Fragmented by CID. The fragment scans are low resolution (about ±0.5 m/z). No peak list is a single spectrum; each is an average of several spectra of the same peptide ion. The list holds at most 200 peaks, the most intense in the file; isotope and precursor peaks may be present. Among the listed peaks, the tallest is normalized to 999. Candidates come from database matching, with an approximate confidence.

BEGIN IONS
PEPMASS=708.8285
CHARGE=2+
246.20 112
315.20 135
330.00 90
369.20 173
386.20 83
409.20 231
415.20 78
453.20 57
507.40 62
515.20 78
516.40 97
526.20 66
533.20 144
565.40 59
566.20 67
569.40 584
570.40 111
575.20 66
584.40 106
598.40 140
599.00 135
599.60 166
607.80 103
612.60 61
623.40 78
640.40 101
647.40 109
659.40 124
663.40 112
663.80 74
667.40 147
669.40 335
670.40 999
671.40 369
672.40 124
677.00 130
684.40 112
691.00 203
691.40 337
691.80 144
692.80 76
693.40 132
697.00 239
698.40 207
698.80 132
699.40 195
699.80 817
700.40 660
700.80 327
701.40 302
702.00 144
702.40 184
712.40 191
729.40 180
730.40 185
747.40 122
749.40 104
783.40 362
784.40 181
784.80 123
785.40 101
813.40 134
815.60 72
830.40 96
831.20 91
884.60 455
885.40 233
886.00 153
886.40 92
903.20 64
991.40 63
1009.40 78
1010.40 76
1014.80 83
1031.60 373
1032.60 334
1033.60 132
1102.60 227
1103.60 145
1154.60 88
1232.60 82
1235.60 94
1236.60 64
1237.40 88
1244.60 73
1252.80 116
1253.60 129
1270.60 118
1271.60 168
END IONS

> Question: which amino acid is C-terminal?
Residue: lysine (K).

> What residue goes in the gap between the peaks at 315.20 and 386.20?
A gap of 71.00 fits alanine (A), residue mass 71.04.

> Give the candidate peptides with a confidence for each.
ANEAM(ox)TLTC(cam)YVK 0.99

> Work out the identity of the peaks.
246.20 y2, 409.20 y3, 569.40 y4, 670.40 y5, 783.40 y6, 884.60 y7, 1031.60 y8, 1102.60 y9, 315.20 b3, 386.20 b4, 533.20 b5, 747.40 b7, 1270.60 b11, 507.40 y8-H2O++, 369.20 b4-NH3, 515.20 b5-H2O, 729.40 b7-H2O, 730.40 b7-NH3, 830.40 b8-H2O, 991.40 b9-NH3, 1154.60 b10-NH3, 1253.60 b11-NH3, 516.40 y8++ or b5-NH3, 699.80 prec-H2O++, 570.40 y4 iso1, 671.40 y5 iso1, 784.40 y6 iso1, 885.40 y7 iso1, 1103.60 y9 iso1

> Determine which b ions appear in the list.
b3, b4, b5, b7 and b11.

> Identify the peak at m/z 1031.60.
m/z 1031.60 is labelled y8, which refers to the last 8 residues (MTLTCYVK), charge 1+.